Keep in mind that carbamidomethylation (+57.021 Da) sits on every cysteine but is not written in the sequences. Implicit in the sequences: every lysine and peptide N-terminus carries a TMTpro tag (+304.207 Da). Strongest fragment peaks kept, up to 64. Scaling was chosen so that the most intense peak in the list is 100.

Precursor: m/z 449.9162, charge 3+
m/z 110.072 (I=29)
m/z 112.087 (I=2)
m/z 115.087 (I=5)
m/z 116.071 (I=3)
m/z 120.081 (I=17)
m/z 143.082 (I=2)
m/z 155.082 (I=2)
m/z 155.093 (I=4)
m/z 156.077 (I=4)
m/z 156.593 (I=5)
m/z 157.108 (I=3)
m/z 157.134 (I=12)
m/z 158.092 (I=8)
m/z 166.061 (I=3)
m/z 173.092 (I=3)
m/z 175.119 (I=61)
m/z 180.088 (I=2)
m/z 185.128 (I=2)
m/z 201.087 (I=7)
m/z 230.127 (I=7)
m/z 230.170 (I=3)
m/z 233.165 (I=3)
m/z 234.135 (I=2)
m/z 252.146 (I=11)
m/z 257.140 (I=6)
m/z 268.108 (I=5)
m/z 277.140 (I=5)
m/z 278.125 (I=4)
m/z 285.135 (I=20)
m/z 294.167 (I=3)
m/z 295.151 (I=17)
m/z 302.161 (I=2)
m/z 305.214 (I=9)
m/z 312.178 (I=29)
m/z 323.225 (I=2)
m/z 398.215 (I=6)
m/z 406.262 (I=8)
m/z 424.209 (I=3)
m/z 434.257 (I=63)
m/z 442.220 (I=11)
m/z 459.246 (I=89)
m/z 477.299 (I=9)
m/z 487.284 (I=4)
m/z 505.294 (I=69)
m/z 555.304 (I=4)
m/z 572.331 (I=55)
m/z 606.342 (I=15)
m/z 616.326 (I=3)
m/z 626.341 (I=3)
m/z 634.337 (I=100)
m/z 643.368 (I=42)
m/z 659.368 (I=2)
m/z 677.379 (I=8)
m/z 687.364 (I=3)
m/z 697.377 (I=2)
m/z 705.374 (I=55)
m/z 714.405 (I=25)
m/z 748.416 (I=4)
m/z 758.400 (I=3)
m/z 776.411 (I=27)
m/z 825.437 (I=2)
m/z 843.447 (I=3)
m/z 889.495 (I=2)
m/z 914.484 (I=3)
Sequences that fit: {"EAEAAIFHR": "almost certain"}
Elemental formula: C54[13C]7H95N15[15N]2O17; Precursor mass error: +0.0 ppm; Share of listed intensity explained: 94%; Bonds covered: 8 of 8; Organism: Python bivittatus; Observed mass: 1346.727 Da; Residues whose order the peaks leave open: none
Matched peaks: 175.12: y1, 312.18: y2, 156.59: y2^2, 459.25: y3, 230.13: y3^2, 572.33: y4, 643.37: y5, 714.41: y6, 843.45: y7, 914.48: y8, 434.26: b1, 505.29: b2, 634.34: b3, 705.37: b4, 776.41: b5, 889.50: b6, 157.11: y1-H2O, 158.09: y1-NH3, 294.17: y2-H2O, 295.15: y2-NH3, 442.22: y3-NH3, 555.30: y4-NH3, 626.34: y5-NH3, 697.38: y6-NH3, 825.44: y7-H2O, 487.28: b2-H2O, 616.33: b3-H2O, 687.36: b4-H2O, 758.40: b5-H2O, 406.26: a1, 477.30: a2, 606.34: a3, 677.38: a4, 748.42: a5, 115.09: int. AA-CO, 143.08: int. AA, 157.13: int. AI-CO, 173.09: int. AE-CO, 185.13: int. AI, 201.09: int. AE, 257.14: int. FH-CO, 285.14: int. FH, 398.22: int. IFH, 110.07: immonium H, 112.09: immonium R-NH3, 120.08: immonium F, 305.21: whole tag

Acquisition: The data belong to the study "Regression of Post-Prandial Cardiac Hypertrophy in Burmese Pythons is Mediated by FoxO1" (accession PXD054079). Taxon: Python bivittatus. The sample: material: heart ventricle tissue; mixed: pooled feeding timepoints (TMT multiplex). Proteolysis: trypsin. Run on Q Exactive HF-X. The software merged each recognised isotope cluster into one peak at charge 1.